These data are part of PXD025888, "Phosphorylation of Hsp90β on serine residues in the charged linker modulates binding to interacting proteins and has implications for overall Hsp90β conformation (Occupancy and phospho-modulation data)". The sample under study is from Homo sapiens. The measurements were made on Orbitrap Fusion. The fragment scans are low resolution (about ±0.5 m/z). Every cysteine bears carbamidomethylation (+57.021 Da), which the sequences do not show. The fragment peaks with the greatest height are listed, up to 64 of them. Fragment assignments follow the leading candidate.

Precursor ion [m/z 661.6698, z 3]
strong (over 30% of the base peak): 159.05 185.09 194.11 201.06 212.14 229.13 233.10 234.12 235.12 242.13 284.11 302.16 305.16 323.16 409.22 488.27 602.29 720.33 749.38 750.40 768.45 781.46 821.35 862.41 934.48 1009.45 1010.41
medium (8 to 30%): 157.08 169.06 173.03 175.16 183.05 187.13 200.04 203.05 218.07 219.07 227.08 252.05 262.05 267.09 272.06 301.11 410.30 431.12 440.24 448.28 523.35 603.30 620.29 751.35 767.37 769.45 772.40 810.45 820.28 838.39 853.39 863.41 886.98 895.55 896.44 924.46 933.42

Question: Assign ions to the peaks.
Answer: 749.38 is y6, 302.16 is y2, 194.11 is b2, 862.41 is y7, 1009.45 is y8, 602.29 is y5, 750.40 is y6 13C, 781.46 is y13++, 305.16 is b3-H2O, 488.27 is y4, 323.16 is b3, 1010.41 is y8 13C, 772.40 is y13-H2O++, 895.55 is y15++, 863.41 is y7 13C, 838.39 is b8, 603.30 is y5 13C, 431.12 is y3

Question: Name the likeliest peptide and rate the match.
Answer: GK(+8)EVEDGDK(+8)FIFNGEFK(+8)
Estimated probability: 99%
Lower-ranked matches: -

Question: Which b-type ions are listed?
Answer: b2, b3 and b8.

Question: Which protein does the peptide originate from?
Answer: Cullin-4A (CUL4A, Q13619), residues 645 to 661.

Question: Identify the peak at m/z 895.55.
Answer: The identity of the m/z 895.55 peak is y15++: the last 15 residues (EVEDGDKFIFNGEFK), charge 2+.

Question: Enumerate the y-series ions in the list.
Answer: y2, y3, y4, y5, y6, y7, y8, y13 and y15.